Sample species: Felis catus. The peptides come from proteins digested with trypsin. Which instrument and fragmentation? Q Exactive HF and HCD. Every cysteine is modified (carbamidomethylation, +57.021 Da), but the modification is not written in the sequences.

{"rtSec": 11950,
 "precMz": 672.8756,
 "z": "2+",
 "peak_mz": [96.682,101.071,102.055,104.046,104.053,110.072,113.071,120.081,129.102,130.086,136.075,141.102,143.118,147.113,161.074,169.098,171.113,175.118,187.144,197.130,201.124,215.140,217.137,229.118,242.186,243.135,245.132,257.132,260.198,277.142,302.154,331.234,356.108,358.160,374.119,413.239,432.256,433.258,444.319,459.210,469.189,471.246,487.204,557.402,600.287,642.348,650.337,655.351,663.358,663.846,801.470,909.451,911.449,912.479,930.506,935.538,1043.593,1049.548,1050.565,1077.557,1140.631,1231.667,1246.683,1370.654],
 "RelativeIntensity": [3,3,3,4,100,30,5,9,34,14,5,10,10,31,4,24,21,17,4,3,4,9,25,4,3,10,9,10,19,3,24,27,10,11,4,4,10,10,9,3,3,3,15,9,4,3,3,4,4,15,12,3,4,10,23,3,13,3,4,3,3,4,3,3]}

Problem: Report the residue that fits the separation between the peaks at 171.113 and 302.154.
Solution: For a gap of 131.041, the match is methionine (M), with residue mass 131.040.

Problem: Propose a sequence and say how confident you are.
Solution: LGMLEEDLIALK
Probability correct: 99%

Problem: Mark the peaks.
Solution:
102.055: imm(E)
104.053: imm(M)
129.102: y1-H2O+
130.086: y1-NH3+
143.118: a2+
147.113: y1+
171.113: b2+
201.124: int. DL-CO
215.140: int. LE-CO
217.137: int. ML-CO
229.118: int. DL
242.186: y2-H2O+
243.135: int. LE
245.132: int. ML
260.198: y2+
302.154: b3+
331.234: y3+
356.108: int. EED-H2O
358.160: int. EDL
374.119: int. EED
413.239: int. DLIA
444.319: y4+
471.246: int. EDLI
487.204: int. LEED
557.402: y5+
801.470: y7+
930.506: y8+
1043.593: y9+
1231.667: y11+

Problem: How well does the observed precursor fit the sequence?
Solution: By calculation the m/z is 672.8758, which means an error of -0.3 ppm.

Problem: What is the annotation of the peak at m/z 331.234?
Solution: m/z 331.234 is assigned as y3+, that is, the last 3 residues (ALK), charge 1+.